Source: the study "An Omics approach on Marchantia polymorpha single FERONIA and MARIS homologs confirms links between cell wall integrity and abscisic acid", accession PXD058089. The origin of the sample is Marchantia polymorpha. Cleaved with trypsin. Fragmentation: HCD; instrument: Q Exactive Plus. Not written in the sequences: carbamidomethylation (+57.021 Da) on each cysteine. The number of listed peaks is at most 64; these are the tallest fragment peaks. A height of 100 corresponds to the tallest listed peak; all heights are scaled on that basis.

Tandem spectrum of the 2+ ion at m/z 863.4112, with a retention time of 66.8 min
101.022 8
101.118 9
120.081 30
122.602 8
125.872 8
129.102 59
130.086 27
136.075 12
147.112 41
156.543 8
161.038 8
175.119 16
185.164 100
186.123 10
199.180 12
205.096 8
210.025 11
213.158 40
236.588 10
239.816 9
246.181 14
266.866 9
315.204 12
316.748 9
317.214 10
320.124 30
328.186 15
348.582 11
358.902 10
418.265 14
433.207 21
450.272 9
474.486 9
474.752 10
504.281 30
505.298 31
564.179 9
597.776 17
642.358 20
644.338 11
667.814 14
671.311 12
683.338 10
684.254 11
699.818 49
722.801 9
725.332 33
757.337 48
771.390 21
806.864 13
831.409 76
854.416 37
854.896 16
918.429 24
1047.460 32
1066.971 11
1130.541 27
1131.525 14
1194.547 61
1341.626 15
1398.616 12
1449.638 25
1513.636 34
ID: LVDGFFEM(ox)EHSTAVK [near certain, 99%]
Mass error: -0.1 ppm; Matched intensity: 72%; Backbone bonds with an ion: 14 of 14; Residues whose order the peaks leave open: none
Explained peaks:
101.022 8 unassigned
101.118 9 unassigned
120.081 30 imm(F)
122.602 8 unassigned
125.872 8 unassigned
129.102 59 y(1)-H2O
130.086 27 y(1)-NH3
136.075 12 unassigned
147.112 41 y(1)
156.543 8 unassigned
161.038 8 unassigned
175.119 16 unassigned
185.164 100 a(2)
186.123 10 unassigned
199.180 12 unassigned
205.096 8 internal GF
210.025 11 unassigned
213.158 40 b(2)
236.588 10 unassigned
239.816 9 unassigned
246.181 14 y(2)
266.866 9 unassigned
315.204 12 unassigned
316.748 9 unassigned
317.214 10 y(3)
320.124 30 internal DGF
328.186 15 b(3)
348.582 11 unassigned
358.902 10 unassigned
418.265 14 y(4)
433.207 21 unassigned
450.272 9 unassigned
474.486 9 unassigned
474.752 10 unassigned
504.281 30 unassigned
505.298 31 y(5)
564.179 9 unassigned
597.776 17 y(10)²⁺
642.358 20 y(6)
644.338 11 unassigned
667.814 14 unassigned
671.311 12 y(11)²⁺
683.338 10 unassigned
684.254 11 unassigned
699.818 49 y(12)²⁺
722.801 9 unassigned
725.332 33 y(13)-CH4SO²⁺
757.337 48 y(13)²⁺
771.390 21 y(7)
806.864 13 y(14)²⁺
831.409 76 prec-CH4SO²⁺
854.416 37 prec-H2O²⁺
854.896 16 prec-NH3²⁺
918.429 24 y(8)
1047.460 32 y(9)
1066.971 11 unassigned
1130.541 27 y(10)-CH4SO
1131.525 14 unassigned
1194.547 61 y(10)
1341.626 15 y(11)
1398.616 12 y(12)
1449.638 25 unassigned
1513.636 34 y(13)